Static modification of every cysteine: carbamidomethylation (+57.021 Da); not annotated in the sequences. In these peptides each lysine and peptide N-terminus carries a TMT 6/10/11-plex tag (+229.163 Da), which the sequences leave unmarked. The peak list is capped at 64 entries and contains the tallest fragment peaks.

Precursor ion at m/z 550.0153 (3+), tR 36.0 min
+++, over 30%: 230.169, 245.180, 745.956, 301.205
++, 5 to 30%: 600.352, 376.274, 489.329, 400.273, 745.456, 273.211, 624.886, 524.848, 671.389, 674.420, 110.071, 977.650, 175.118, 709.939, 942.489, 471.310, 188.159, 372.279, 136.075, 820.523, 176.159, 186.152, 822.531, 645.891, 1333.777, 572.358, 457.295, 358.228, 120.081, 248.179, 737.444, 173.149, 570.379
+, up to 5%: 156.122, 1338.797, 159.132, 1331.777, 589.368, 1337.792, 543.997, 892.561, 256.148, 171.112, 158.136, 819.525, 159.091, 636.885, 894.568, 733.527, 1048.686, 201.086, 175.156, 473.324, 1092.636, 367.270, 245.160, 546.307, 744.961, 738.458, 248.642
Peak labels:
120.081  immonium F
230.169  intact tag
273.211  a1
301.205  b1
367.270  y2²⁺
372.279  a2
376.274  y1
400.273  b2
471.310  b3
489.329  y4²⁺
524.848  y5²⁺
572.358  a4
589.368  y6²⁺
600.352  b4
624.886  y7²⁺
636.885  b8²⁺
671.389  b5
674.420  y8²⁺
733.527  y2
977.650  y4
1048.686  y5
First choice: AVAEAPFKK (confidence 0.99)
Elemental formula: C69[13C]12H133N14[15N]3O18; Theoretical neutral mass: 1647.0328 Da; Error: -5.3 ppm; Backbone bonds with an ion: 7 of 8; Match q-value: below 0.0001; Precursor neutral mass: 1647.024 Da; Stretches of unproven order: P6-F7

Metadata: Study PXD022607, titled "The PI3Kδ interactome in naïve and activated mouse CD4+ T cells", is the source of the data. The sample comes from Mus musculus. Proteolysis was carried out with trypsin. Note that the data were acquired on Q Exactive Plus with HCD fragmentation.